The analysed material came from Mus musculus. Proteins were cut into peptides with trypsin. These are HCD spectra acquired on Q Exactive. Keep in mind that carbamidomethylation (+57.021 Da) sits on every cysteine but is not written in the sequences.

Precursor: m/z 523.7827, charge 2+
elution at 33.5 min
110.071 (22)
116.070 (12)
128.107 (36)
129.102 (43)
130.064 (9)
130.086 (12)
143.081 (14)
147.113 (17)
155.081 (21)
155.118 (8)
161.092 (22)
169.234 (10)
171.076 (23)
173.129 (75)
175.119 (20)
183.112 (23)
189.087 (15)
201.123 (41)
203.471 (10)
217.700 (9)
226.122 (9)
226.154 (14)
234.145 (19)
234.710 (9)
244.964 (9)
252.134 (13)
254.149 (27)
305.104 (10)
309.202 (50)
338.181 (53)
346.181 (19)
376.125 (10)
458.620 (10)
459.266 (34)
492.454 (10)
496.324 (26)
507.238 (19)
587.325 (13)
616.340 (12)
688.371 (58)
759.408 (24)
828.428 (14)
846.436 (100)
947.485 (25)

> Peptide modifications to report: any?
No, there is none to report.

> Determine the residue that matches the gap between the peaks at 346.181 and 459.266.
The match is leucine or isoleucine (L/I): gap 113.085, residue mass 113.084.

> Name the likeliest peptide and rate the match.
VTSATQLNGR
Confidence in the match: near certain
Close rivals: n/a

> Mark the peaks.
846.436 y8, 173.129 a2, 688.371 y6, 201.123 b2, 459.266 y4, 947.485 y9, 759.408 y7, 171.076 int TS-H2O, 183.112 b2-H2O, 161.092 int TS-CO, 175.119 y1, 346.181 y3, 189.087 int TS, 828.428 y8-H2O, 587.325 y5